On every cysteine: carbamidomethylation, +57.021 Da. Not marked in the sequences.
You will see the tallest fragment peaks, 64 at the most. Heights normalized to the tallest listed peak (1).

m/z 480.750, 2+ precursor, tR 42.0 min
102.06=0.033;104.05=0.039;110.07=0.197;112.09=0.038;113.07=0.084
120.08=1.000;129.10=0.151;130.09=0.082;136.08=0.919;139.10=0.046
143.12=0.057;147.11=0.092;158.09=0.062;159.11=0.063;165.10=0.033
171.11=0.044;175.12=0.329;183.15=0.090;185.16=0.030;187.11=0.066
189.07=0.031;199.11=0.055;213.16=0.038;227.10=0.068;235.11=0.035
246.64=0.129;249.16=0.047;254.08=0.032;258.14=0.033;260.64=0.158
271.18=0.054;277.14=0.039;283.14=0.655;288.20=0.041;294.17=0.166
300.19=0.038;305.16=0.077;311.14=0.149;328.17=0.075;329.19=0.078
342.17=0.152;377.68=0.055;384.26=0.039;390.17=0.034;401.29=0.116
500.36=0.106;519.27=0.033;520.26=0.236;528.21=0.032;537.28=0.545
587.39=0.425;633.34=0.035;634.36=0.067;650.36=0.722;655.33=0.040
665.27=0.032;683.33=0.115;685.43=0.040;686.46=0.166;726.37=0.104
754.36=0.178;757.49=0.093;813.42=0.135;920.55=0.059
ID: FYIGSAFR (0.98)
Mods: none
Chemical formula: C47H65N11O11
Bonds covered: 4 of 7
Neutral mass: 959.485 Da
Order not fixed by the main ion series: G4-F7
Fragment ions: 120.08 [immonium F]; 136.08 [immonium Y]; 650.36 [y6]; 283.14 [a2]; 537.28 [y5]; 175.12 [y1]; 311.14 [b2]; 813.42 [y7]; 305.16 [y2-NH3]; 158.09 [y1-NH3]; 143.12 [IG-CO internal]; 171.11 [IG internal]; 112.09 [immonium R-NH3]; 633.34 [y6-NH3]; 519.27 [y5-H2O]; 258.14 [IGS internal]

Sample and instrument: The protease here was trypsin. Instrument | Q Exactive HF-X.